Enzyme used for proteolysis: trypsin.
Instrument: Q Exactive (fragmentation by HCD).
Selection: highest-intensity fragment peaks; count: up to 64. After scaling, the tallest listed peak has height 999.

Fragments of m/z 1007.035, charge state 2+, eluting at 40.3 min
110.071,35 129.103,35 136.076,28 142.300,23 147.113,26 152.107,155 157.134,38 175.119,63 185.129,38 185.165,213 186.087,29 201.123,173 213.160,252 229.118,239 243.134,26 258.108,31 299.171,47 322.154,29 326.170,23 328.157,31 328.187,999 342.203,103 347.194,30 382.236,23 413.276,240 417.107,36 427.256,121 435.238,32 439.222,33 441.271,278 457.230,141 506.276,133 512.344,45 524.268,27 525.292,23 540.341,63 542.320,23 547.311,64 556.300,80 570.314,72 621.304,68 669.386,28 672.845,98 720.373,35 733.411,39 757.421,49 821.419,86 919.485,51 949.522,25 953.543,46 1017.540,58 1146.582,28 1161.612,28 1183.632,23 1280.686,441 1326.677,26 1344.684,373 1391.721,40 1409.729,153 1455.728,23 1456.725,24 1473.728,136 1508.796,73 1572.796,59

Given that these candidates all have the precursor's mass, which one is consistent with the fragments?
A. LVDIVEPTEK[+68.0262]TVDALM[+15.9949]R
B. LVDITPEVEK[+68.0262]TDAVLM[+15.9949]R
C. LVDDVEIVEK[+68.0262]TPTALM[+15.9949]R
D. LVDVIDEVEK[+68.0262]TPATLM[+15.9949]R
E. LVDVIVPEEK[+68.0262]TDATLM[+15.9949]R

A. Matched b and y fragment ions: 18 for A, 12 for B, 6 for C, 8 for D and 8 for E.

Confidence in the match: near certain, 99%
Assignments: 157.13 is int(AL-CO) | 175.12 is y1 | 185.13 is int(AL) | 185.17 is a2 | 201.12 is int(TV) | 213.16 is b2 | 229.12 is int(DI) | 322.15 is y2 | 326.17 is int(EK[+68.0262]) | 328.19 is b3 | 342.20 is int(IVE) | 413.28 is a4 | 427.26 is int(VDIV) | 435.24 is y3 | 441.27 is b4 | 457.23 is int(DIVE) | 506.28 is y4 | 512.34 is a5 | 524.27 is int(PTEK[+68.0262]) | 540.34 is b5 | 621.30 is y5 | 669.39 is b6 | 672.85 is y11^2+ | 720.37 is y6 | 757.42 is y7-CH4SO | 821.42 is y7 | 953.54 is y8-CH4SO | 1017.54 is y8 | 1146.58 is y9 | 1183.63 is y10-CH4SO | 1280.69 is y11-CH4SO | 1326.68 is y11-H2O | 1344.68 is y11 | 1409.73 is y12-CH4SO | 1455.73 is y12-H2O | 1456.73 is y12-H2O M+1 | 1473.73 is y12 | 1508.80 is y13-CH4SO | 1572.80 is y13